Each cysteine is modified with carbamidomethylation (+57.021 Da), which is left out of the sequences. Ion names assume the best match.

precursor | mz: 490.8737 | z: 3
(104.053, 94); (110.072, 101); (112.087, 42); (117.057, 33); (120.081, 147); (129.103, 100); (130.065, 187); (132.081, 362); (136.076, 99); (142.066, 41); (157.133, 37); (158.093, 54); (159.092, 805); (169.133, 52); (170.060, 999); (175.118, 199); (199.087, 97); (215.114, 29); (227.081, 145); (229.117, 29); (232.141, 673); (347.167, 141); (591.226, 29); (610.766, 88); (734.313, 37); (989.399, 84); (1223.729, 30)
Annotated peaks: {"175.12": "y(1)", "232.14": "y(2)", "347.17": "y(3)", "591.23": "y(5)", "158.09": "y(1)-NH3", "215.11": "y(2)-NH3", "104.05": "M immonium", "112.09": "R-NH3 immonium", "120.08": "F immonium", "159.09": "W immonium"}
Interpretation: WGM[Oxidation]DFAREDDGR [0.90]
Chemical formula: C61H87N19O22S
Calculated monoisotopic mass: 1469.5994 Da
Matched intensity: 47%
Order not shown by the fragments: W1-R7, E8-D9

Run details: Sample species: Microbacterium sp. Peptides were produced with trypsin as the protease. Acquisition was done on Q Exactive HF.